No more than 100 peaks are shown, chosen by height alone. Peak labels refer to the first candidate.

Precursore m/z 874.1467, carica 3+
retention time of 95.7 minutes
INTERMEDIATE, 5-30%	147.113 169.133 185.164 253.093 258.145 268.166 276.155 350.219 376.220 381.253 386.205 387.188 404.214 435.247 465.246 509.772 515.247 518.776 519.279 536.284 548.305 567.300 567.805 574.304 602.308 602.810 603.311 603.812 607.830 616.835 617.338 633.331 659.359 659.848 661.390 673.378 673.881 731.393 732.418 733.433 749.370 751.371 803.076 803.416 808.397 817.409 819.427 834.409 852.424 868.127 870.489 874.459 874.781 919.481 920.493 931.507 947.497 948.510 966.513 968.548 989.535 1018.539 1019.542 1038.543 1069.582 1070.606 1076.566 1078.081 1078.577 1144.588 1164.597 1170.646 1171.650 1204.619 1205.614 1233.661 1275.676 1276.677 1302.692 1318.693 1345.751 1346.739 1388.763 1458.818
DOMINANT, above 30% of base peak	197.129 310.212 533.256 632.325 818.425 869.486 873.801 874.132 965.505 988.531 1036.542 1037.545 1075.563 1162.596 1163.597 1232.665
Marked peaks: b10 = 1036.542; y11 = 1162.596; y7 = 818.425; y9 = 988.531; b10 iso1 = 1037.545; y10 = 1075.563; y5 = 632.325; PVL internal = 310.212; b9 = 965.505; PV internal = 197.129; b12 = 1232.665; y4 = 533.256; y11 iso1 = 1163.597; y12 = 1275.676; b11^2+ = 567.300; PV-28 internal = 169.133; y9 iso1 = 989.535; b13 = 1345.751; y6 = 731.393; y8 = 931.507; b9-18 = 947.497; b12^2+ = 616.835; y10 iso1 = 1076.566; b12 iso1 = 1233.661; y7 iso1 = 819.427; y1 = 147.113; b9 iso1 = 966.513; b13^2+ = 673.378; y12 iso1 = 1276.677; DH internal = 253.093; b10^2+ = 518.776; a3 = 258.145; b10-18 = 1018.539; y3 = 404.214; b11^2+ iso1 = 567.805; VDHI internal = 465.246; y11 iso2 = 1164.597; b8 = 852.424; APV internal = 268.166; b8-18 = 834.409; b7 = 751.371; y5 iso1 = 633.331; b10-18 iso1 = 1019.542; y4-18 = 515.247; b5 = 536.284; b10 iso2 = 1038.543; b13^2+ iso1 = 673.881; y3-18 = 386.205; b12^2+ iso1 = 617.338; b10^2+ iso1 = 519.279; y3-17 = 387.188; y2 = 276.155; y13 = 1388.763; y11-18 = 1144.588; b10-18^2+ = 509.772; b12-18^2+ = 607.830; b14 = 1458.818
Match: AVDHINTTIAPVLISSGLSVVEQEK
Reliability: very high, 99%
Could also be: -
Mods: none | Calculated mass: 2619.4119 Da | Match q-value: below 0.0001 | Protein match: phosphopyruvate hydratase (ENO2, A6QR19) | Precursor neutral mass: 2619.418 Da | Residues the ladder does not order: A1-I5, N6-T7

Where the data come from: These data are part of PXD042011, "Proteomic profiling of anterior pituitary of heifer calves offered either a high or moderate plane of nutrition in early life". In terms of species, the sample is from Bos taurus. Sample conditions: material: anterior pituitary; time: 21 weeks of age. Digested with trypsin. The instrument in this experiment was Q Exactive HF; ions were fragmented by HCD.